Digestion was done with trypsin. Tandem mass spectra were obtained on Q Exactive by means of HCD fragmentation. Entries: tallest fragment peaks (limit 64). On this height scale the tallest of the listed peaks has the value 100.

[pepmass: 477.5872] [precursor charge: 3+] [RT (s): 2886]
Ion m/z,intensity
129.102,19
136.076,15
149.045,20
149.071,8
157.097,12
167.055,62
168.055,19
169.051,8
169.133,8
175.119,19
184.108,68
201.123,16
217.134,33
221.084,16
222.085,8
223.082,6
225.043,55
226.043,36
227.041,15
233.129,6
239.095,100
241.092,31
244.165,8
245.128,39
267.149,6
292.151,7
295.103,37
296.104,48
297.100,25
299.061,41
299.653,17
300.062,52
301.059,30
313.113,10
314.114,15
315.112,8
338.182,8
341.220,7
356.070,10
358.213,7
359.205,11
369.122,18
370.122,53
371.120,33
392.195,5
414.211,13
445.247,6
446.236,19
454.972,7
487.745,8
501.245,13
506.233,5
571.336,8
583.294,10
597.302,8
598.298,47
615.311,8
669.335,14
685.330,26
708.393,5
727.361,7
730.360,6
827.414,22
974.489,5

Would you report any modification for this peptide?
None to report.

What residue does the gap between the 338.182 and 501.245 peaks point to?
The match is tyrosine (Y): gap 163.063, residue mass 163.063.

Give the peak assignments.
175.119: y1
338.182: y2
501.245: y3
598.298: y4
299.653: y4(2+)
685.330: y5
245.128: b2
358.213: b3
445.247: b4
615.311: b6-H2O
217.134: a2
136.076: imm Y

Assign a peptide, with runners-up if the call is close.
PFLSSTISPYYR
Chance of being right: 0.99

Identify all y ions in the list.
y1, y2, y3, y4 and y5.

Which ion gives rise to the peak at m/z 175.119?
Peak m/z 175.119 -> y1: the last residue (R), charge 1+.

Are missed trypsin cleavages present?
No missed cleavages.

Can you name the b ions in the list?
b2, b3 and b4.